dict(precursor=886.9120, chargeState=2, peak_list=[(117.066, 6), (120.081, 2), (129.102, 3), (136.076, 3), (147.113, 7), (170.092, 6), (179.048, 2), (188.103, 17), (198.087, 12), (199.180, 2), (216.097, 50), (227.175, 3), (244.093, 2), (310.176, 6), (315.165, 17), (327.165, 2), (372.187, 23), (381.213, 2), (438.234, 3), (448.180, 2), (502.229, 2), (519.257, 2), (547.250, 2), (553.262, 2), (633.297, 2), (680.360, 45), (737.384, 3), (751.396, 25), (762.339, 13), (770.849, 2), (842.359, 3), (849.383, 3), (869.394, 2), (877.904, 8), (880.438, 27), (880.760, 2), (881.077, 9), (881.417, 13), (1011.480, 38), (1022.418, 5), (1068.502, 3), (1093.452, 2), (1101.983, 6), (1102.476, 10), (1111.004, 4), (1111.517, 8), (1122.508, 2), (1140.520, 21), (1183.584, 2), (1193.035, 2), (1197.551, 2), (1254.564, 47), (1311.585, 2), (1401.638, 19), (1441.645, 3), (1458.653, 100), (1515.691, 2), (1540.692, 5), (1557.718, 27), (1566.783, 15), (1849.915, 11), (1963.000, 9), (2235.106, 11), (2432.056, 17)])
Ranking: {"[Carbamidomethyl]-SAVGFNEMEAPTTAYK": "likely, 65%"}
Measured neutral mass: 1771.809 Da
Assignments:
- y1, 147.113
- y2, 310.176
- y3, 381.213
- y6, 680.360
- y7, 751.396
- y8, 880.438
- y9, 1011.480
- y10, 1140.520
- y11, 1254.564
- y12, 1401.638
- y13, 1458.653
- y14, 1557.718
- b2, 216.097
- b3, 315.165
- b4, 372.187
- b5, 519.257
- b6, 633.297
- b7, 762.339
- b9, 1022.418
- b10, 1093.452
- y1-H2O, 129.102
- y10-H2O, 1122.508
- y14-NH3, 1540.692
- y14-NH3(2+), 770.849
- b2-H2O, 198.087
- a1, 117.066
- a2, 188.103
- precursor-H2O(2+), 877.904
- int. NE, 244.093
- int. GFNE, 448.180
- Imm-F, 120.081
- Imm-Y, 136.076

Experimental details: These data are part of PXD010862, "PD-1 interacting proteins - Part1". Species: Mus musculus. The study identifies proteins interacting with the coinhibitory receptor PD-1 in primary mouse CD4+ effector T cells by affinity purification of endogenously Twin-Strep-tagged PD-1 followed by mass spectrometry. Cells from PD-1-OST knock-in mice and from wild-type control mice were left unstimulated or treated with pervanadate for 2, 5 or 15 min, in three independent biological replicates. Conditions of this sample: material: CD4+ effector T cells; extract: Strep-Tactin affinity purification of PD-1 complexes. Digestion: trypsin. These spectra were measured on Orbitrap Fusion Lumos. Peaks come from MaxQuant's processed lists, in which most multiply charged fragments are given as 1+.